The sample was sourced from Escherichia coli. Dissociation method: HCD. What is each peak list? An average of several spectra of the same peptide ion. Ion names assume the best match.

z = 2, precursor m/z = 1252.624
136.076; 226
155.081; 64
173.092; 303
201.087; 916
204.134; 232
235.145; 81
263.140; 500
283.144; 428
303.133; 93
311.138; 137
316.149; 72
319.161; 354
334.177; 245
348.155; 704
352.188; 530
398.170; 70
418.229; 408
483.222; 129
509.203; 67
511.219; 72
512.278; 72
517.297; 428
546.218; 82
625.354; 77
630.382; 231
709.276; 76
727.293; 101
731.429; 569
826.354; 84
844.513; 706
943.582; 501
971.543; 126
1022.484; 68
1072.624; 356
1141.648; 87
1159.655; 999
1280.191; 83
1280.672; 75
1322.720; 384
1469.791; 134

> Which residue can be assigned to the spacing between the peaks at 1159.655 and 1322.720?
The gap is 163.065, which matches tyrosine (Y), residue mass 163.063.

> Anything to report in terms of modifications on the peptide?
Yes, it carries oxidation on M2 and oxidation on M4.

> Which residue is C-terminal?
Lysine, written K.

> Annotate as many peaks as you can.
y2	204.13
y3	319.16
y4	418.23
y5	517.30
y6	630.38
y7	731.43
y8	844.51
y9	943.58
y10	1072.62
y11	1159.66
y12	1322.72
y13	1469.79
y11-H2O	1141.65
internal AE-CO	173.09
internal AE	201.09
internal FY-CO	283.14
internal FY	311.14
internal SEV	316.15
internal AEF	348.16
internal FYS	398.17
internal AEFY	511.22
imm(Y)	136.08

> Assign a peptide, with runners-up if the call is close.
VM[Oxidation]NM[Oxidation]QAKAEFYSEVLTIVVDGK
Estimated confidence: almost certain
Competing matches: -

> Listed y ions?
y2, y3, y4, y5, y6, y7, y8, y9, y10, y11, y12 and y13.

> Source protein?
Large ribosomal subunit protein bL25 (rplY, P68919), residues 47 to 68.

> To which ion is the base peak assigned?
You are looking at y11 at m/z 1159.655, which corresponds to the last 11 residues (SEVLTIVVDGK), charge 1+.

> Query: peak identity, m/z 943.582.
The identity of the m/z 943.582 peak is y9: the last 9 residues (VLTIVVDGK), charge 1+.